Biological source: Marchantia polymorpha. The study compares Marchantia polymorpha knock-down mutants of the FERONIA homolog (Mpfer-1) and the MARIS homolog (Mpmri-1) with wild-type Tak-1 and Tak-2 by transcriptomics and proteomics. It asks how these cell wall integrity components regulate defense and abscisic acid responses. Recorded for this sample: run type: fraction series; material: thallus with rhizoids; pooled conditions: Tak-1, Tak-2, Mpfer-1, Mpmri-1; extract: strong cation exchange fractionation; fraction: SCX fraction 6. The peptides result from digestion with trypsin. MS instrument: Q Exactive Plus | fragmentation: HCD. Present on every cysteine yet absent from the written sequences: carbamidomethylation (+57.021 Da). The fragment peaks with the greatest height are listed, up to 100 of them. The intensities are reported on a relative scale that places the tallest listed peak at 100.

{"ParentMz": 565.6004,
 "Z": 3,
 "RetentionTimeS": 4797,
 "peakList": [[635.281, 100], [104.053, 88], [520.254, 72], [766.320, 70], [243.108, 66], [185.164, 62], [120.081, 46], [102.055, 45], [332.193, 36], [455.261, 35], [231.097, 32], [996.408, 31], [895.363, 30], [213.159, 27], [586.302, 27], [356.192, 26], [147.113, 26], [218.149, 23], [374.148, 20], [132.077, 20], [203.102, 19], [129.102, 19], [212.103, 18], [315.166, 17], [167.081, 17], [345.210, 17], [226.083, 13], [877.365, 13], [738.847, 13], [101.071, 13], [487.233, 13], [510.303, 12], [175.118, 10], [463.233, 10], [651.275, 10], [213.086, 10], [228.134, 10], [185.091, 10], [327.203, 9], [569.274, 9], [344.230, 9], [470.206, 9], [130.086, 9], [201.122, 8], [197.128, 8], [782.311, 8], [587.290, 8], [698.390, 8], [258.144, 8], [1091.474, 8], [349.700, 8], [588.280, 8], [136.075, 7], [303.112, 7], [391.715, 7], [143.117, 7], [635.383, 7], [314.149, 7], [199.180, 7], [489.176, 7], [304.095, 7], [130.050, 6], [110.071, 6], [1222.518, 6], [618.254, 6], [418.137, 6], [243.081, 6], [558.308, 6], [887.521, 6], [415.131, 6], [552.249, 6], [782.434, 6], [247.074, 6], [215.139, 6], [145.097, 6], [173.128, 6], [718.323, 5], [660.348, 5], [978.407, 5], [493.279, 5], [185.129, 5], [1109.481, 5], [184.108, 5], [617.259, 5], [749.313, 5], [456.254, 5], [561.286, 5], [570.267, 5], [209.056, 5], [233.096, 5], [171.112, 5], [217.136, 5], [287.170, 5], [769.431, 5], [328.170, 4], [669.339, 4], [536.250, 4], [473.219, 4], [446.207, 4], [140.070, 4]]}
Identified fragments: 147.11 -> y1 +K, 218.15 -> y2 +A, 332.19 -> y3 +N, 463.23 -> y4 +M, 520.25 -> y5 +G, 635.28 -> y6 +D, 766.32 -> y7 +M, 895.36 -> y8 +E, 996.41 -> y9 +T, 213.16 -> b2 +VL, 327.20 -> b3 +N, 455.26 -> b4 +Q, 586.30 -> b5 +M, 129.10 -> y1-H2O, 130.09 -> y1-NH3, 201.12 -> y2-NH3, 315.17 -> y3-NH3, 446.21 -> y4-NH3, 618.25 -> y6-NH3, 978.41 -> y9-H2O, 1222.52 -> y11-H2O, 569.27 -> b5-NH3, 185.16 -> a2, 558.31 -> a5, 197.13 -> LT-H2O internal, 203.10 -> TE-CO internal, 213.09 -> TE-H2O internal, 215.14 -> LT internal, 228.13 -> LN internal, 231.10 -> TE internal, 243.11 -> NQ internal, 247.07 -> MD internal, 303.11 -> GMN internal, 304.10 -> MDG internal, 356.19 -> LNQ internal, 374.15 -> NQM internal, 418.14 -> DGMN internal, 487.23 -> LNQM internal, 101.07 -> immonium Q, 102.06 -> immonium E, 104.05 -> immonium M
Shortlist:
1. VLNQMLTEMDGMNAK	50%
2. VLNQMITEMDGMNAK	50%
The sequence fits with Ile and with Leu.